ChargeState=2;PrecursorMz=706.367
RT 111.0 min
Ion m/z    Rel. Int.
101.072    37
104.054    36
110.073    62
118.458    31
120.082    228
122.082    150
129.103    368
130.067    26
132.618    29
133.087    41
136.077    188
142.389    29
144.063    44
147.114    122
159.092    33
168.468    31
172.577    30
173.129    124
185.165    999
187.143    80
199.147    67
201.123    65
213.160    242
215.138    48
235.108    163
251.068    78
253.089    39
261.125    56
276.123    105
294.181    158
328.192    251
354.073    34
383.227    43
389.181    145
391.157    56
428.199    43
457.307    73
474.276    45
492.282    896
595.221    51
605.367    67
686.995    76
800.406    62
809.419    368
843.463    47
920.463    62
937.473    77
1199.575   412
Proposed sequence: VIDFQCTLPTFK (secure, 99%)
PTMs: none | Matched intensity: 68% | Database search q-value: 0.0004 | Measured neutral mass: 1410.719 Da | Residues whose order the peaks leave open: V1-I2, C6-T7, P9-T10
Peak assignments: 185.165 -> a(2) | 492.282 -> y(4) | 1199.575 -> y(10) | 129.103 -> y(1)-H2O | 809.419 -> y(7) | 328.192 -> b(3) | 213.160 -> b(2) | 120.082 -> imm F | 294.181 -> y(2) | 147.114 -> y(1) | 187.143 -> internal TL-CO | 937.473 -> y(8) | 605.367 -> y(5) | 920.463 -> b(8) | 215.138 -> internal TL | 474.276 -> y(4)-H2O | 101.072 -> imm Q

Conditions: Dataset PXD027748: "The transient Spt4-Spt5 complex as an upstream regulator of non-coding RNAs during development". The biological material was derived from Paramecium tetraurelia. Anti-FLAG M2 agarose immunoprecipitation from whole-cell lysates, glycine or 3xFLAG peptide elution; TCEP reduction, MMTS blocking, trypsin digestion; nanoACQUITY RP-18 nano-LC, 160 min ACN gradient, Q Exactive data-dependent MS/MS. Experimental condition: material: whole-cell extract; time: beginning of sexual cycle (meiosis); medium: WGP medium, then starved; extract: anti-FLAG immunoprecipitate. Protease used: trypsin. Spectra from Q Exactive.